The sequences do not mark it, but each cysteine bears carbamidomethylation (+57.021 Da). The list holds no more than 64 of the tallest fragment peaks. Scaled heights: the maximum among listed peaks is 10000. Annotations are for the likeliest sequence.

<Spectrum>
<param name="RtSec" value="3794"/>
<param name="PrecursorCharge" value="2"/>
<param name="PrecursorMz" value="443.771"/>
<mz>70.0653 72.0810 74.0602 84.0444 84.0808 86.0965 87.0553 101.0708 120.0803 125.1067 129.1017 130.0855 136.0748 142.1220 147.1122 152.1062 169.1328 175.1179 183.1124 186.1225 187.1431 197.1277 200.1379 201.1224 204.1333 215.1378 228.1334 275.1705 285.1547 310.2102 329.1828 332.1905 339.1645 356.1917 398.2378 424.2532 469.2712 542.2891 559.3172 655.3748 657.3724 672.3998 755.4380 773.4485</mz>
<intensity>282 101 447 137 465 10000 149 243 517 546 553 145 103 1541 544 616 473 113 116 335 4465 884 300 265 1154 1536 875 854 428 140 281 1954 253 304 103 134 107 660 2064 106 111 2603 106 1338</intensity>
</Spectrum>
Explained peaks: y1+ +K (147.1122) | y2+ +G (204.1333) | y3+ +A (275.1705) | y4+ +G (332.1905) | y6+ +NL (559.3172) | y7+ +L (672.3998) | y8+ +T (773.4485) | b2+ +LT (215.1378) | y1-H2O+ (129.1017) | y1-NH3+ (130.0855) | y2-H2O+ (186.1225) | y6-NH3+ (542.2891) | y7-NH3+ (655.3748) | y8-H2O+ (755.4380) | b2-H2O+ (197.1277) | b3-H2O+ (310.2102) | b4-H2O+ (424.2532) | a2+ (187.1431) | int. LN-CO (200.1379) | int. LN (228.1334) | int. NLG (285.1547) | int. TLN (329.1828) | int. NLGA (356.1917) | int. LNLG (398.2378) | immonium T (74.0602) | immonium K-NH3 (84.0808) | immonium L/I (86.0965) | immonium N (87.0553)
Peptide matches:
1. LTLNLGAGK, probability 0.99
Formula: C39H71N11O12 | Cleavages seen: 7 of 8 | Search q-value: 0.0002 | Species: Mytilus edulis | Precursor neutral mass: 885.527 Da

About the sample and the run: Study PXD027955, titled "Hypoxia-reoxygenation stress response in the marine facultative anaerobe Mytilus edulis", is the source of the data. Organism of origin: Mytilus edulis. The study tests how isolated mitochondria of the blue mussel respond to acute hypoxia-reoxygenation stress (10 min anoxia then 15 min reoxygenation) compared with normoxic controls. Enriched mitochondrial phosphoproteins were analysed by label-free LC-MS/MS in five biological replicates per condition. Sample conditions: material: digestive gland mitochondria; extract: phosphoprotein enrichment; treatment: hypoxia-reoxygenation (10 min anoxia, 15 min reoxygenation). The peptides result from digestion with trypsin. The mass spectrometer used for acquisition was Q Exactive.